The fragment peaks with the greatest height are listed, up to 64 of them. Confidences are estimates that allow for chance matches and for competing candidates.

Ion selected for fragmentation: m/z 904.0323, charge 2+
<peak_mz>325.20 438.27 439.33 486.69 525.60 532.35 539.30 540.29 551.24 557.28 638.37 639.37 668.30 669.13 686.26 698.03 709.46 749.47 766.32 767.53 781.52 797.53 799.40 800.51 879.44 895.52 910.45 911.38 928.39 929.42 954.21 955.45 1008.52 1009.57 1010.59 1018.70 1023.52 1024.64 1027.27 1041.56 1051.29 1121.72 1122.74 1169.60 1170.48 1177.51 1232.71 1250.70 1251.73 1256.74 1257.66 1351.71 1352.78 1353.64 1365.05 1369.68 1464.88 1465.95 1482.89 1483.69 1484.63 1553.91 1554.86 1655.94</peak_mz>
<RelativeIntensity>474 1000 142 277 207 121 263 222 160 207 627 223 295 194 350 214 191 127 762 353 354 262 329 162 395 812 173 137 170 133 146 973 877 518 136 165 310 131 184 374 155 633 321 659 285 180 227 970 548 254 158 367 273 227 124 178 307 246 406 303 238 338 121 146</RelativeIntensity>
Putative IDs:
1. TLQTLEIELQSLLATK[Label:13C(6)] (confidence 0.99)
Modifications: a heavy SILAC label on K16; Elemental formula: C74[13C]6H141N19O27; Theoretical neutral mass: 1806.0446 Da; Intensity explained: 72%; Cleavages seen: 11 of 15; Source protein: Keratin, type I cytoskeletal 25 (Krt25, Q8VCW2); Species: Mus musculus; Measured neutral mass: 1806.050 Da
Explained peaks: 325.20 (y3), 438.27 (y4), 551.24 (y5), 638.37 (y6), 766.32 (y7), 879.44 (y8), 1008.52 (y9), 1121.72 (y10), 1250.70 (y11), 1464.88 (y13), 557.28 (b5), 686.26 (b6), 799.40 (b7), 928.39 (b8), 1041.56 (b9), 1169.60 (b10), 1256.74 (b11), 1369.68 (b12), 1482.89 (b13), 1553.91 (b14), 749.47 (y7-NH3), 1232.71 (y11-H2O), 539.30 (b5-H2O), 668.30 (b6-H2O), 781.52 (b7-H2O), 910.45 (b8-H2O), 1023.52 (b9-H2O), 1351.71 (b12-H2O), 439.33 (y4 M+1), 639.37 (y6 M+1), 800.51 (b7 M+1), 1009.57 (y9 M+1), 1024.64 (b9-H2O M+1), 1122.74 (y10 M+1), 1170.48 (b10 M+1), 1251.73 (y11 M+1), 1257.66 (b11 M+1), 1352.78 (b12-H2O M+1), 1465.95 (y13 M+1), 1483.69 (b13 M+1), 1554.86 (b14 M+1)

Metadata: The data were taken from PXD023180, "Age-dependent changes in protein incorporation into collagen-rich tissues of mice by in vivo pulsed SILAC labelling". Taxonomy: Mus musculus. Sample conditions: treatment: pulsed SILAC heavy lysine diet. Proteins were subjected to digestion with trypsin. Fragmentation mode: CID. The fragment scans are low resolution (about ±0.5 m/z).